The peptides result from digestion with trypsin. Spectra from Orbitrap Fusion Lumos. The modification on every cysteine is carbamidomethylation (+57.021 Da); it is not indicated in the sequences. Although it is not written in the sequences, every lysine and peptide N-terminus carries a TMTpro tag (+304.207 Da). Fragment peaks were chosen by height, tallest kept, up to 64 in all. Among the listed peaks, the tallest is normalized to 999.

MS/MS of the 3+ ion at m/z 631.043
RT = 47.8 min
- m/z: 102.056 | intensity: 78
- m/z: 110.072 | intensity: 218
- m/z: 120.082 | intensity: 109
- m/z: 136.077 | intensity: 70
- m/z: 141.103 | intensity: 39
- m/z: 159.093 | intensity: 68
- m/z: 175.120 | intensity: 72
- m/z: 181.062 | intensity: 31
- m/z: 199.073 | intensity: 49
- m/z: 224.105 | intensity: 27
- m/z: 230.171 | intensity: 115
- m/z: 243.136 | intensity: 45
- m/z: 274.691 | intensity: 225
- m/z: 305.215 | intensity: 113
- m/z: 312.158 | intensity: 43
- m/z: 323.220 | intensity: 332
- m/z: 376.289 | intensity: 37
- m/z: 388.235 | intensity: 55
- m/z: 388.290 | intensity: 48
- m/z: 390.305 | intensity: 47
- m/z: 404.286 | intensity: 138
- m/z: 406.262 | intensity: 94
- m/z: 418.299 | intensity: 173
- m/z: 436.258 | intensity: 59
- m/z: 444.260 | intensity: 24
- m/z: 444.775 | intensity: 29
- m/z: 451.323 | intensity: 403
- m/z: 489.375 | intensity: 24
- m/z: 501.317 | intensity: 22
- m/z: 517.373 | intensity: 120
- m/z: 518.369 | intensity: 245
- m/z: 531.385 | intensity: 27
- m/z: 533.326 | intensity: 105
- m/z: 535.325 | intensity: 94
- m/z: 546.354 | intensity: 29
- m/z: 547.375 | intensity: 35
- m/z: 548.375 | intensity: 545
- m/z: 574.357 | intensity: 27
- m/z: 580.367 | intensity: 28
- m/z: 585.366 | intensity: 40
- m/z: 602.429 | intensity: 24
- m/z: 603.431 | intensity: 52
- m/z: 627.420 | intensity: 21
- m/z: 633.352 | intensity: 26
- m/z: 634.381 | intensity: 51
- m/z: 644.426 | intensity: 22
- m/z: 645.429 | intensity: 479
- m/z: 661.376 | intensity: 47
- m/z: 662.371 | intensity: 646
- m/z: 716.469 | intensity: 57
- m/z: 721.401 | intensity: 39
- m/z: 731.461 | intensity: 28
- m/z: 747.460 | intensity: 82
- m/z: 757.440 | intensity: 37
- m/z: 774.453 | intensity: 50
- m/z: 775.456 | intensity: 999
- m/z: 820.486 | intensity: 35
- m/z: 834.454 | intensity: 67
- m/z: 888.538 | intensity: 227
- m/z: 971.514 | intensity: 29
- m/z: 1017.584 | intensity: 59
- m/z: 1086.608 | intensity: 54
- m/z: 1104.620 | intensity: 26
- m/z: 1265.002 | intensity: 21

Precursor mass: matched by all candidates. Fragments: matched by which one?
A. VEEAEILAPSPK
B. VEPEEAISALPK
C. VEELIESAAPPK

The answer is C. Ion types: b and y; matched: 6 for A, 5 for B and 13 for C.

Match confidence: almost certain, 99%
Marked peaks:
imm E	102.056
internal-EL	243.136
y2^2	274.691
cleaved tag	305.215
y3^2	323.220
a1	376.289
b1	404.286
y1	451.323
b2	533.326
y2	548.375
y3-H2O	627.420
a3	634.381
y3	645.429
b3	662.371
y4	716.469
a4	747.460
b4-H2O	757.440
b4	775.456
b5	888.538
b6	1017.584
b7-H2O	1086.608
b7	1104.620